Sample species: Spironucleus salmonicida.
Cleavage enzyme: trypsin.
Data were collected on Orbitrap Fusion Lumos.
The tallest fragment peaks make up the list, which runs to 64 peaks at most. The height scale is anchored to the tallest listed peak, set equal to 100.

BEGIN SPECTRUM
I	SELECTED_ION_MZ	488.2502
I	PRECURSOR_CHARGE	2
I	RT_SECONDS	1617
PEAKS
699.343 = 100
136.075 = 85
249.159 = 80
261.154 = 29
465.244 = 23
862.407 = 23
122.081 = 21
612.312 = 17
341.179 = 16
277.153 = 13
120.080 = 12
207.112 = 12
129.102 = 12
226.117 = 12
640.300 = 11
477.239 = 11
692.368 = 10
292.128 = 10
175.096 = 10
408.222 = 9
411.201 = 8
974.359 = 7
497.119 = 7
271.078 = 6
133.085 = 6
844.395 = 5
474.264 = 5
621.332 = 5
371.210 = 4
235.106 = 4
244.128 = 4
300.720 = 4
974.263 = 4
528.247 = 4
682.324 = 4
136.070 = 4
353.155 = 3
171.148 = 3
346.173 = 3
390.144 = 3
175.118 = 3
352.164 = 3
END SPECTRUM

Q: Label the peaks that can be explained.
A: 120.080 = imm(F); 129.102 = y1-H2O; 136.075 = imm(Y); 207.112 = int SF-CO; 235.106 = int SF; 244.128 = y2-NH3; 249.159 = a2; 261.154 = y2; 277.153 = b2; 292.128 = int SFG; 346.173 = b3-H2O; 352.164 = int FGF; 408.222 = y3; 465.244 = y4; 612.312 = y5; 682.324 = y6-NH3; 699.343 = y6; 844.395 = y7-H2O; 862.407 = y7

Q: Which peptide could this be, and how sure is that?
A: LYSFGFNK
Posterior probability: 99%

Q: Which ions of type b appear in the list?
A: b2.